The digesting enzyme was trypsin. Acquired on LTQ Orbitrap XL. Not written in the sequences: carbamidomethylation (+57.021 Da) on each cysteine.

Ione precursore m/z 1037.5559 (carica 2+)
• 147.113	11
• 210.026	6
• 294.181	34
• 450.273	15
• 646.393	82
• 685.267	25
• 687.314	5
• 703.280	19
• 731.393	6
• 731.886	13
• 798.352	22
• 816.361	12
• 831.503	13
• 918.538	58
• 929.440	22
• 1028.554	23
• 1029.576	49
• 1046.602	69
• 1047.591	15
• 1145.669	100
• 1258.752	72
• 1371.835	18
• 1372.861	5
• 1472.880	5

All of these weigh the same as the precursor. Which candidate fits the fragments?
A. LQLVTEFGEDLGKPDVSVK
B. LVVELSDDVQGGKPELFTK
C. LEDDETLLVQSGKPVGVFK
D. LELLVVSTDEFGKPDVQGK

C, sequence LEDDETLLVQSGKPVGVFK. In terms of matched b and y ions, the counts are 1 for A, 1 for B, 14 for C and 1 for D.

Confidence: 0.99
Marked peaks:
147.113 → y1
294.181 → y2
450.273 → y4
646.393 → y6
831.503 → y8
918.538 → y9
1046.602 → y10
1145.669 → y11
1258.752 → y12
1371.835 → y13
1472.880 → y14
703.280 → b6
816.361 → b7
929.440 → b8
1029.576 → y10-NH3
685.267 → b6-H2O
798.352 → b7-H2O
1028.554 → prec-H2O++